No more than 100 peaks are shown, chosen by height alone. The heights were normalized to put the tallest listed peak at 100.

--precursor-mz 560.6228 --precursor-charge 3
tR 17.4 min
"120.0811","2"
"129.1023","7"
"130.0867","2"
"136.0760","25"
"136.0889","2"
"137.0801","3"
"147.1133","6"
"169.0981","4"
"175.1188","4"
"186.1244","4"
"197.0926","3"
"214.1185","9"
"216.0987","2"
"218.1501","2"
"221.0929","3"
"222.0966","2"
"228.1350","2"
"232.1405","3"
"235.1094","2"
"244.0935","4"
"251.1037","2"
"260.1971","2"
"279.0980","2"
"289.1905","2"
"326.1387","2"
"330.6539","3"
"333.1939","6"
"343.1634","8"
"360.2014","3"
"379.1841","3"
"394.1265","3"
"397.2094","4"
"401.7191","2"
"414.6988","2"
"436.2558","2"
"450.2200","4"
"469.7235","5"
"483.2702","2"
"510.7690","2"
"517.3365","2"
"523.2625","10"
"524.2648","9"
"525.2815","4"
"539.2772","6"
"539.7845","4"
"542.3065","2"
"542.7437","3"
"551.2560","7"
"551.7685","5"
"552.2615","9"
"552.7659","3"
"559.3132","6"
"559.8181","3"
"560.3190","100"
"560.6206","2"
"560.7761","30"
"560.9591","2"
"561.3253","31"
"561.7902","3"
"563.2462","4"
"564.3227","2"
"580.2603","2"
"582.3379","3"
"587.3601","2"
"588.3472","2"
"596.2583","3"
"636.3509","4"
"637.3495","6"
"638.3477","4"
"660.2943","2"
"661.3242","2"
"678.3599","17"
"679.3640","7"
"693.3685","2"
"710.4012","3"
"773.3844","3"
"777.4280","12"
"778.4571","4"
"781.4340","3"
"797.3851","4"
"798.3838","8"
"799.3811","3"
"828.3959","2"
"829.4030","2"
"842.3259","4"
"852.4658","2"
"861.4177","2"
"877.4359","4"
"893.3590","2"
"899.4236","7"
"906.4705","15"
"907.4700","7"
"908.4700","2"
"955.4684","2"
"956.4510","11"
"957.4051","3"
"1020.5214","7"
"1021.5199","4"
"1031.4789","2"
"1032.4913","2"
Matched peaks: y1 = 147.1133, y4 = 483.2702, y5 = 582.3379, y6 = 710.4012, y7 = 781.4340, y8 = 852.4658, b5 = 563.2462, b6 = 660.2943, b6²⁺ = 330.6539, b7²⁺ = 379.1841, b8 = 828.3959, b8²⁺ = 414.6988, b9 = 899.4236, b9²⁺ = 450.2200, y1-H2O = 129.1023, y1-NH3 = 130.0867, y6-NH3 = 693.3685, y9-NH3 = 906.4705, precursor³⁺ = 560.6206, imm. F = 120.0811, precursor³⁺ isotope = 560.9591, y9-NH3 isotope = 907.4700, y9-NH3 2nd isotope = 908.4700
Peptide: GDKDFPPAAAQVAHQK, firm
Molecular formula: C74H114N22O23
Monoisotopic mass: 1678.8427 Da
Precursor mass error: +2.3 ppm
Explained intensity: 15%
Bonds covered: 9 of 15
Taxon: Homo sapiens
Observed mass: 1678.847 Da

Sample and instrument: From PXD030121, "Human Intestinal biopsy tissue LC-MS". The sample analysed here came from Homo sapiens. Proteomic analysis of colon biopsy tissue from ulcerative colitis patients, comparing responders and non-responders to infliximab, and severe versus mild disease without infliximab history. The aim is to identify candidate drug targets and predictors of non-response to infliximab. Conditions of this sample: material: colon biopsy tissue; clinical group: severe ulcerative colitis; treatment: none (no infliximab history). Protease: trypsin. Which instrument and fragmentation? Orbitrap Exploris 480 and HCD.